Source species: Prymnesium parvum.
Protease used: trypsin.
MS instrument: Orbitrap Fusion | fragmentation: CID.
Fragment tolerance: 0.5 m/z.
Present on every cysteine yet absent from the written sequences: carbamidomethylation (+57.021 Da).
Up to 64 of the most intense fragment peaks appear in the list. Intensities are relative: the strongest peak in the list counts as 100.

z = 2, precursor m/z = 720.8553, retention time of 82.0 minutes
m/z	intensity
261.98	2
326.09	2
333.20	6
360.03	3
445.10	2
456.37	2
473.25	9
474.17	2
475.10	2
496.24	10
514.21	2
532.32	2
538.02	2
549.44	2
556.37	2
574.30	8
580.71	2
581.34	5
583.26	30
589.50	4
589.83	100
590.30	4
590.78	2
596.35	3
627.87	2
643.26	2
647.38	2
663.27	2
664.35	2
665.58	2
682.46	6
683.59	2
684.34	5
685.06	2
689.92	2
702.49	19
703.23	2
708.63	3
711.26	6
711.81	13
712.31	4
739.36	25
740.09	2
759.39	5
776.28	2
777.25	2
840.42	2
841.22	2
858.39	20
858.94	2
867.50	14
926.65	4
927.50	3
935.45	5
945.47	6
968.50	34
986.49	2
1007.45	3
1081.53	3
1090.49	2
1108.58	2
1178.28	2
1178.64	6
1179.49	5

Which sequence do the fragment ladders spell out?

The precursor at m/z 720.8553, charge 2+, has a neutral mass of 1439.696 Da.

With water plus a proton (19.018) as the starting point, the y ladder from the C-terminus reads:
y 333.20: +314.18 = a gap that fits K/Q + W (order open)
y 496.24: +163.04 = Y
y 583.26: +87.02 = S
y 682.46: +99.20 = V
y 739.36: +56.90 = G
y 867.50: +128.14 = K/Q
y 968.50: +101.00 = T
y 1081.53: +113.03 = L/I
y 1178.64: +97.11 = P
Mass difference, last y ion to MH+: 262.06 = a gap that fits D + F, or D + M(+15.99), or M + M, or V + Y (order open)

b series from the N-terminal end, starting value H+ (1.007):
b 360.03: +359.02 = a stretch that the mass alone does not identify
b 473.25: +113.22 = L/I
b 574.30: +101.05 = T
b 702.49: +128.19 = K/Q
b 759.39: +56.90 = G
b 858.39: +99.00 = V
b 945.47: +87.08 = S
b 1108.58: +163.11 = Y
From the last b ion to the whole peptide (MH+ - H2O): 314.11 = a gap that fits K/Q + W (order open)

Reading, N- to C-terminus: [262.06 Da]PLT(K/Q)GVSY[314.18 Da] (unresolved stretches are given as masses). Any L could be I.

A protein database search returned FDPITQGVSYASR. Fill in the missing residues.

- FD: calculated 262.095, observed 262.06
- ASR: calculated 314.170, observed 314.18
The peptide's calculated mass is 1439.704 Da.

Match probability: 0.99
Marked peaks:
333.20,y3
496.24,y4
583.26,y5
682.46,y6
739.36,y7
867.50,y8
968.50,y9
1081.53,y10
1178.64,y11
589.83,y11^2
360.03,b3
473.25,b4
574.30,b5
702.49,b6
759.39,b7
858.39,b8
945.47,b9
1108.58,b10
664.35,y6-18
684.34,b6-18
840.42,b8-18
1090.49,b10-18
711.81,prec-18^2
474.17,b4 13C
683.59,y6 13C